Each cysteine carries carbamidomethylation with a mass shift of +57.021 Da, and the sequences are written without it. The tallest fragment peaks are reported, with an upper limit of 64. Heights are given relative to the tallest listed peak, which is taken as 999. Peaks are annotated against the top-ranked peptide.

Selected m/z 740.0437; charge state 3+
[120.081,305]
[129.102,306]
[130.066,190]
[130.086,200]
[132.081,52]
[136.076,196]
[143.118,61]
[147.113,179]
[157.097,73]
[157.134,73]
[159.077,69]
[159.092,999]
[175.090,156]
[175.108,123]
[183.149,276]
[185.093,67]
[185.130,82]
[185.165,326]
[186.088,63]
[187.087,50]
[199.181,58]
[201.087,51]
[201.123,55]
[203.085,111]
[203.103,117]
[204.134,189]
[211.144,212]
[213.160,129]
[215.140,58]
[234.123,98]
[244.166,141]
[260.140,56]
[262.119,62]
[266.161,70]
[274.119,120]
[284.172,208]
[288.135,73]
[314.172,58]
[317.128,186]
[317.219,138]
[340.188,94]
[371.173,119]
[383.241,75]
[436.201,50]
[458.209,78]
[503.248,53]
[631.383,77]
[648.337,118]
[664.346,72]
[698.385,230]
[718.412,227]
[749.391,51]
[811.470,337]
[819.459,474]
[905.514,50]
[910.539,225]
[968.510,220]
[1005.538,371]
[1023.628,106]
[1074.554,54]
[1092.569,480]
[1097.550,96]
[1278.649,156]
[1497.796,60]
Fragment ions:
mz,ion
147.113,y1 +K
284.172,y2 +H
383.241,y3 +V
698.385,y6 +SEV
811.470,y7 +L
910.539,y8 +V
1023.628,y9 +L
1497.796,y14
749.391,y14^2
203.085,b2 +MA
317.128,b3 +N
129.102,y1-H2O
130.086,y1-NH3
266.161,y2-H2O
175.090,a2
120.081,F immonium
ID: MANFSGISSGNELVLSEVVHK
Confidence: 99%
Elemental formula: C96H156N26O32S | Precursor mass error: -0.3 ppm | Bond coverage: 10 of 20

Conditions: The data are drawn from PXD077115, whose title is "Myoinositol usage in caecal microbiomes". Organism(s): Gallus gallus. The study asks how gut bacteria of laying hens use myo-inositol, using anaerobic enrichment cultures from ileal and caecal digesta of three hens grown in minimal medium without myo-inositol, with unlabelled myo-inositol or with 13C-labelled myo-inositol. Cultures were sampled over a 36 h time course for metaproteomics with protein stable-isotope probing and 13C-NMR metabolomics. The sample: material: enrichment culture cell pellet from caecal digesta; treatment: 13C-labelled myo-inositol, 1 mM; dose: 1 mM; time: 8 hour incubation; medium: anaerobic minimal medium, 39 °C. The protease used was trypsin. Instrument and fragmentation method: Q Exactive HF, HCD.